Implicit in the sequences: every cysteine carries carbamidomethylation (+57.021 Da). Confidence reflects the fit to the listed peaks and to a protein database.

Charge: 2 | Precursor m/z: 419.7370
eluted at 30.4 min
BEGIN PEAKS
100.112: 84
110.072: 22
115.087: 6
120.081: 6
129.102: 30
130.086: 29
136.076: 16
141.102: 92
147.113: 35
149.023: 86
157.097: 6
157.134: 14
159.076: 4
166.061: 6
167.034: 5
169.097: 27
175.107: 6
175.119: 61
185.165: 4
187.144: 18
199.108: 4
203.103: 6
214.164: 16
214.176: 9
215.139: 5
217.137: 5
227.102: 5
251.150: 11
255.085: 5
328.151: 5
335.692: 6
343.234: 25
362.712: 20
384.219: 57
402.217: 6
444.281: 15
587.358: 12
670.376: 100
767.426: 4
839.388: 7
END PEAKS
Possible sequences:
1) APPETPVK (98%)
Monoisotopic mass: 837.4596 Da
Error: -0.2 ppm
Matched intensity: 49%
Bond coverage: 5 of 7
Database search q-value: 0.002
Protein match: RNA-binding protein 45 (Rbm45, Q8BHN5)
Protein positions: 384-391
Species: Mus musculus
Neutral mass: 837.459 Da
What each peak is:
BEGIN PEAKS
100.112: 84 = ?
110.072: 22 = ?
115.087: 6 = ?
120.081: 6 = ?
129.102: 30 = y1-18
130.086: 29 = y1-17
136.076: 16 = ?
141.102: 92 = a2
147.113: 35 = y1
149.023: 86 = ?
157.097: 6 = ?
157.134: 14 = ?
159.076: 4 = ?
166.061: 6 = ?
167.034: 5 = ?
169.097: 27 = b2
175.107: 6 = ?
175.119: 61 = ?
185.165: 4 = ?
187.144: 18 = ?
199.108: 4 = int(TP)
203.103: 6 = ?
214.164: 16 = ?
214.176: 9 = ?
215.139: 5 = ?
217.137: 5 = ?
227.102: 5 = int(PE)
251.150: 11 = ?
255.085: 5 = ?
328.151: 5 = int(PET)
335.692: 6 = y6^2
343.234: 25 = y3
362.712: 20 = ?
384.219: 57 = y7^2
402.217: 6 = ?
444.281: 15 = y4
587.358: 12 = ?
670.376: 100 = y6
767.426: 4 = y7
839.388: 7 = ?
END PEAKS

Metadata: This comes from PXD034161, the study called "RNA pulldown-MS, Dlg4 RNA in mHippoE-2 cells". Sample origin: Mus musculus. Conditions of this sample: strain: mHippoE-2; material: hippocampal cell line lysate; extract: RNA pulldown, streptavidin-agarose, biotin elution. The enzyme used for digestion was trypsin. Instrument for these spectra: Q Exactive HF.